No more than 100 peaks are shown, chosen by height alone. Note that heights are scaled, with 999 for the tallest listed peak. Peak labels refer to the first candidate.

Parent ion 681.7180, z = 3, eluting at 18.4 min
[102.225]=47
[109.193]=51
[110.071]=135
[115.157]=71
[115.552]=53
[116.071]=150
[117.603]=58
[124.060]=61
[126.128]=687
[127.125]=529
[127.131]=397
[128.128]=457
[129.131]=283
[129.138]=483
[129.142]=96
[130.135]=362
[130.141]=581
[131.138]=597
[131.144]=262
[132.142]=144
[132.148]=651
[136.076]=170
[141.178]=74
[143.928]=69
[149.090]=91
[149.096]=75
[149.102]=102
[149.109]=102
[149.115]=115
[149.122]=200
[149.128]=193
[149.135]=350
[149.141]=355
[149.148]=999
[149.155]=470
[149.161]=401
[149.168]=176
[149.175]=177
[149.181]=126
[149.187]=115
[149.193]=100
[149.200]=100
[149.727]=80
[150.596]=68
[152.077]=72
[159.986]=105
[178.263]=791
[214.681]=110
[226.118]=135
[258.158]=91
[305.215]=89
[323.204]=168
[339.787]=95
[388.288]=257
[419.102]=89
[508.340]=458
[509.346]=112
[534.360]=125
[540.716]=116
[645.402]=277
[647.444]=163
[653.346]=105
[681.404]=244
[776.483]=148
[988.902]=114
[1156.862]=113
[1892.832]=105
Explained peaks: 126.128 (tag reporter); 132.148 (tag reporter); 131.138 (tag reporter); 130.141 (tag reporter); 127.125 (tag reporter); 129.138 (tag reporter); 508.340 (y2+); 128.128 (tag reporter); 127.131 (tag reporter); 130.135 (tag reporter); 129.131 (tag reporter); 645.402 (y3+); 131.144 (tag reporter); 136.076 (imm Y); 323.204 (y3++); 647.444 (b3+); 776.483 (b4+); 132.142 (tag reporter); 110.071 (imm H); 534.360 (b2+); 509.346 (y2+ M+1); 129.142 (tag reporter); 305.215 (intact tag)
Suggested sequence: K[+304.2071]TLEETQTYHGK[+304.2071]
Confidence: leaning
Runners-up: -
Neutral mass: 2042.132 Da

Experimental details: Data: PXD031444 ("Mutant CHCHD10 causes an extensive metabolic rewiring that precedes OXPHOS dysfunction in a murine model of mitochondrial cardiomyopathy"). The sample was obtained from Mus musculus. Recorded for this sample: material: heart. Proteins were proteolysed with trypsin. The fragmentation method was HCD, and the measurements were made on Orbitrap Fusion Lumos.